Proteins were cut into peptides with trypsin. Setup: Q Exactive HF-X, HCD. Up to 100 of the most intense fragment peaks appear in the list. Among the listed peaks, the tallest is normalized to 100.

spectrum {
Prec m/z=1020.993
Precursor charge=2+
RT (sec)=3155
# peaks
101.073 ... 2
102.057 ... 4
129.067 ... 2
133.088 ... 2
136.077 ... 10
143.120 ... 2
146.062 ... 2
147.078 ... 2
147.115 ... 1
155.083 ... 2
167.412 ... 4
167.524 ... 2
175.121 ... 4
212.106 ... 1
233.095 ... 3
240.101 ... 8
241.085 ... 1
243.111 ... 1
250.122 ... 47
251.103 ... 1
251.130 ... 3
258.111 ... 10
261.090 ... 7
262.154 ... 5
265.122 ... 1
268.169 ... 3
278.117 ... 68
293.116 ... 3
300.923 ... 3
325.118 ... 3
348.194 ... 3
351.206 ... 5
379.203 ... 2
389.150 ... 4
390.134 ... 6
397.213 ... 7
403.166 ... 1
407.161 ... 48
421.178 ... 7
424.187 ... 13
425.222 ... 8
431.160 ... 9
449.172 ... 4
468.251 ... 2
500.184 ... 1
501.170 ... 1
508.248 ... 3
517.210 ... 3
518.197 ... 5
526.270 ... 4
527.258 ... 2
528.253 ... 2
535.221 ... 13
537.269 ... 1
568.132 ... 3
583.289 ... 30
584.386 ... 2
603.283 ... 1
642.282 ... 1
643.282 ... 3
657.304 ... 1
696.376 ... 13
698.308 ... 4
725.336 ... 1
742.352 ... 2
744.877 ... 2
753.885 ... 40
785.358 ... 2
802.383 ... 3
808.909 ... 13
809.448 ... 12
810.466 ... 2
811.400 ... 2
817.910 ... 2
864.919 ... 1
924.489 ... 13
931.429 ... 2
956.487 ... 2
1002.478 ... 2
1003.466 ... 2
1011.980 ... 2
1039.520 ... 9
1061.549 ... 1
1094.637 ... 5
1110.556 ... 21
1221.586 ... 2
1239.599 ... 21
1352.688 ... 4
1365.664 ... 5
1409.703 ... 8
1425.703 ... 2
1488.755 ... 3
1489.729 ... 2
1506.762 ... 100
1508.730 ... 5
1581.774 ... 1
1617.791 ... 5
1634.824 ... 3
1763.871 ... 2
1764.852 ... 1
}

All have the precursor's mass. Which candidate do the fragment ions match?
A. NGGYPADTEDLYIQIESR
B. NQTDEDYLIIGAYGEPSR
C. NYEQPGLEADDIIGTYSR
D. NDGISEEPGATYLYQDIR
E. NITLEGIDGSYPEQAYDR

It is C, NYEQPGLEADDIIGTYSR. Matched ions (b and y): 2 for A, 3 for B, 22 for C, 2 for D and 1 for E.

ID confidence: near certain, 99%
Fragment ions: [(175.121, "y1"), (262.154, "y2"), (425.222, "y3"), (526.270, "y4"), (583.289, "y5"), (696.376, "y6"), (924.489, "y8"), (1039.520, "y9"), (1110.556, "y10"), (1239.599, "y11"), (1352.688, "y12"), (1409.703, "y13"), (1506.762, "y14"), (753.885, "y14++"), (1634.824, "y15"), (817.910, "y15++"), (1763.871, "y16"), (278.117, "b2"), (407.161, "b3"), (535.221, "b4"), (802.383, "b7"), (931.429, "b8"), (1221.586, "y11-H2O"), (1488.755, "y14-H2O"), (1489.729, "y14-NH3"), (744.877, "y14-H2O++"), (1617.791, "y15-NH3"), (808.909, "y15-H2O++"), (261.090, "b2-NH3"), (389.150, "b3-H2O"), (390.134, "b3-NH3"), (517.210, "b4-H2O"), (518.197, "b4-NH3"), (785.358, "b7-NH3"), (250.122, "a2"), (1011.980, "prec-H2O++"), (155.083, "int PG"), (240.101, "int EQ-H2O"), (258.111, "int EQ"), (265.122, "int TY"), (268.169, "int PGL"), (293.116, "int YE"), (397.213, "int PGLE"), (403.166, "int YEQ-H2O"), (421.178, "int YEQ"), (468.251, "int PGLEA"), (101.073, "Imm-Q"), (102.057, "Imm-E"), (136.077, "Imm-Y")]